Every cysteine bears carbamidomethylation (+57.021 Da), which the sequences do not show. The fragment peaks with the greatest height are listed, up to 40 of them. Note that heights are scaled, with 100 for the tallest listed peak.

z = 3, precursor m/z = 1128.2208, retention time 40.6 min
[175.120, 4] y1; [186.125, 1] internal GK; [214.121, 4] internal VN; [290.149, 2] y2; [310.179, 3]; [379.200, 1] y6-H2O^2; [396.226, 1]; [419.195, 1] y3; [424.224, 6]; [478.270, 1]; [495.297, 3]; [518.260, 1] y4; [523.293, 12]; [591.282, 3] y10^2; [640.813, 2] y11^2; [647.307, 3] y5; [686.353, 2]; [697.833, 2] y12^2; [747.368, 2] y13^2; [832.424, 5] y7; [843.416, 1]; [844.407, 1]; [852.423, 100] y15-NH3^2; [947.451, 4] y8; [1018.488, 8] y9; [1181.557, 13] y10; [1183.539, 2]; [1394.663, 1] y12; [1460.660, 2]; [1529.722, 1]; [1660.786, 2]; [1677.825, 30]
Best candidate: AETM(ox)ELRWVSSSLRQVVNVYADGKEVEDR (prob. 90%)
Chemical formula: C144H232N42O50S
Share of listed intensity explained: 70%
Protein match: Butyrophilin subfamily 3 member A3 (BTN3A3, O00478)
Observed mass: 3381.641 Da
Residues the ladder does not order: A1-V16, G23-K24

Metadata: Source species: Homo sapiens. Ion dissociation was performed by HCD.